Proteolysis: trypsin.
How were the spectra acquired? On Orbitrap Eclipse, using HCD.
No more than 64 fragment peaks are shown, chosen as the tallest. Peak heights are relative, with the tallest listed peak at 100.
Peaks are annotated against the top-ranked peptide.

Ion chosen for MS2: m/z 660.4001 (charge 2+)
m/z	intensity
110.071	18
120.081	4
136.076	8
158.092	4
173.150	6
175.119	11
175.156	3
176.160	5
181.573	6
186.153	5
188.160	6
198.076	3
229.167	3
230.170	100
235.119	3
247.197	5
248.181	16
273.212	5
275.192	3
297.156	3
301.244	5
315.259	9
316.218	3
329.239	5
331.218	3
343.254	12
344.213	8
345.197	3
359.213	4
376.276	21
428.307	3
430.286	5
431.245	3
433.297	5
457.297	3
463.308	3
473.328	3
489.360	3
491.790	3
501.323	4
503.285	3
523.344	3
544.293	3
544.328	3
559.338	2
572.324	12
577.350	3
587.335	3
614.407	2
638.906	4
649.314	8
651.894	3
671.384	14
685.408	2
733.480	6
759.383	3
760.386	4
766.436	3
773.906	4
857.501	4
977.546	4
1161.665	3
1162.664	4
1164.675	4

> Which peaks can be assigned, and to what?
y1+ (376.276); y2+ (463.308); y3+ (577.350); y7+ (977.546); b1+ (343.254); b2+ (430.286); b3+ (501.323); b4+ (614.407); y3-H2O+ (559.338); a1+ (315.259); a3+ (473.328); cleaved tag (230.170)

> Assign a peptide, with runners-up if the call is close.
[+229.1629]-ISALENSK[+229.1629] - 0.99